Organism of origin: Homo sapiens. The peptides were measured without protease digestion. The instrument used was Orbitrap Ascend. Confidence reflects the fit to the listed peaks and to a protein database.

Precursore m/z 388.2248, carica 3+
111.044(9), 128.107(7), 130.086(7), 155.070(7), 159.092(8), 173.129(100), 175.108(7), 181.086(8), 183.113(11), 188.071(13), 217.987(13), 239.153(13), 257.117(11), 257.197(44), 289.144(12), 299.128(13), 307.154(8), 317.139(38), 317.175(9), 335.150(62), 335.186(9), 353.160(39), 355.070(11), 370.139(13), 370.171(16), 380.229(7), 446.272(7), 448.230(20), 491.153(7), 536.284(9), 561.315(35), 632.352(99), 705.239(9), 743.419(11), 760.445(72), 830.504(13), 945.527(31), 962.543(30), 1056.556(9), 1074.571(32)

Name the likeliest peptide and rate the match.
SITTKAISRW
Assignment confidence: 0.99

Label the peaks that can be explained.
y3 (448.23) | y4 (561.32) | y5 (632.35) | y6 (760.45) | y8 (962.54) | y6-NH3 (743.42) | b2-H2O (183.11) | a2 (173.13) | imm W (159.09)

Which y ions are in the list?
y3, y4, y5, y6 and y8.

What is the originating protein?
T-complex protein 1 subunit gamma (CCT3, P49368), residues 159 to 168.

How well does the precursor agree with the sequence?
+1.7 ppm, based on a calculated m/z of 388.2241.